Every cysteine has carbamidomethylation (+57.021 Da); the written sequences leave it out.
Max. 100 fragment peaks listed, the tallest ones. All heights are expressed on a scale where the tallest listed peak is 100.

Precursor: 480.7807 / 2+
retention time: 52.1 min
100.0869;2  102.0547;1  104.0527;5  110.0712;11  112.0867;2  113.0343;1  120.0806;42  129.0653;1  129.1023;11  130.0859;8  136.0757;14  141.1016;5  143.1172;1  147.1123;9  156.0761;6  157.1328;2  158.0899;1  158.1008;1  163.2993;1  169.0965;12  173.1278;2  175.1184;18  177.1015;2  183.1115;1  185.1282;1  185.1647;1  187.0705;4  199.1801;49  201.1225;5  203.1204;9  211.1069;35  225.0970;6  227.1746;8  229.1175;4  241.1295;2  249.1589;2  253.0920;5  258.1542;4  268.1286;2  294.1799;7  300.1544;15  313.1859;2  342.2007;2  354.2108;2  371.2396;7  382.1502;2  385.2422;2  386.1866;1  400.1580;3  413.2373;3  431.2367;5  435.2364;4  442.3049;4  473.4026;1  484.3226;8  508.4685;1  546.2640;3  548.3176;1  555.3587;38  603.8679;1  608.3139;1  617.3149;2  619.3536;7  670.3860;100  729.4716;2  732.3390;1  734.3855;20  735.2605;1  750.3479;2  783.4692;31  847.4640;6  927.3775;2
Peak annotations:
* 670.3860 = y6-CH4SO
* 199.1801 = a2
* 555.3587 = y5-CH4SO
* 783.4692 = y7-CH4SO
* 734.3855 = y6
* 175.1184 = y1
* 300.1544 = internal-LDA
* 227.1746 = b2
* 484.3226 = y4-CH4SO
* 619.3536 = y5
* 371.2396 = y3-CH4SO
* 847.4640 = y7
* 104.0527 = imm M
* 435.2364 = y3
* 258.1542 = y2-CH4SO
* 413.2373 = b4
* 112.0867 = imm R-NH3
* 342.2007 = b3
* 385.2422 = a4
* 548.3176 = y4
* 158.0899 = y1-NH3
Candidate: ILDALIM[+15.9949]R
ID confidence: almost certain, 99%
Elemental formula: C42H77N11O12S | Calculated monoisotopic mass: 959.5474 Da | Precursor error: -0.6 ppm | Matched intensity: 57% | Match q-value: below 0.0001 | Protein: Hexokinase (HMPREF9195_01356, A0AA87TEV2) | Protein positions: 359-366 | Observed mass: 959.547 Da | Stretches of unproven order: I6-M7

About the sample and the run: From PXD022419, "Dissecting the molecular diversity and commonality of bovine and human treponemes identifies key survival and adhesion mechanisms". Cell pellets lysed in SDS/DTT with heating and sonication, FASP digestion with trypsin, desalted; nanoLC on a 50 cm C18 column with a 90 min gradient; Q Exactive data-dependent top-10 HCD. The sample: material: cell pellet. Protein digestion was performed with trypsin. The experiment used Q Exactive as its mass spectrometer.